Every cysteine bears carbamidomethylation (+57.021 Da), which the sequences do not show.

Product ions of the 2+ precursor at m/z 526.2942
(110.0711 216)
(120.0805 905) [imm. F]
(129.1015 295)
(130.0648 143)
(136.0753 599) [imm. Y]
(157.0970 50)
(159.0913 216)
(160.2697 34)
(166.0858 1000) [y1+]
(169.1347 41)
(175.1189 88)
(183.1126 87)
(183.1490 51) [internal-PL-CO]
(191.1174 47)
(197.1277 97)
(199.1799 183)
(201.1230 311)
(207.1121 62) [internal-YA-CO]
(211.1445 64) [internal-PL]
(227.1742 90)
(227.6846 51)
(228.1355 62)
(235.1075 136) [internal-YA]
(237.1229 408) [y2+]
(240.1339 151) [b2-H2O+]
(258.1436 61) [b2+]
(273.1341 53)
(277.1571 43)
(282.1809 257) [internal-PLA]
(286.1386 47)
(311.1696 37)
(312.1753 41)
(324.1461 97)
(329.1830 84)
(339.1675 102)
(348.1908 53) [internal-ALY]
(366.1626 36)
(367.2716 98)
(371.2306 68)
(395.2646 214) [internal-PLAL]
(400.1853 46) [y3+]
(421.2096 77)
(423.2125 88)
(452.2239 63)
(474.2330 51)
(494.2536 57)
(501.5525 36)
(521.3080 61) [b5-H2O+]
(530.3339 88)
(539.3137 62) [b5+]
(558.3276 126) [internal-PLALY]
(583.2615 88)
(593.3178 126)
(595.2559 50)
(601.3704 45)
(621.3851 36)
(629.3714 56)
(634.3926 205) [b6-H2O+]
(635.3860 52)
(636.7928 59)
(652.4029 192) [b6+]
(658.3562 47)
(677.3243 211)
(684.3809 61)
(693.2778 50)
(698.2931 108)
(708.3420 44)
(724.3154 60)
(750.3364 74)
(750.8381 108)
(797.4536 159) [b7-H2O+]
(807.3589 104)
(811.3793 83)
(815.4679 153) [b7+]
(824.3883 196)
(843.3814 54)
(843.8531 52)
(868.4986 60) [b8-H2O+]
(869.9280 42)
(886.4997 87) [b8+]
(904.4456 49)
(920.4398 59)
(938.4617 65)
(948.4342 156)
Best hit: EKPLALYAF
Certainty: 98%
Modifications: none
Elemental formula: C52H78N10O13
Monoisotopic mass: 1050.5750 Da
Share of listed intensity explained: 49%
Cleavages seen: 5 of 8
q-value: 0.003
Measured neutral mass: 1050.574 Da

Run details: Taxonomy: Homo sapiens. Peptides were produced with trypsin as the protease. Instrument: Orbitrap Exploris 480, HCD.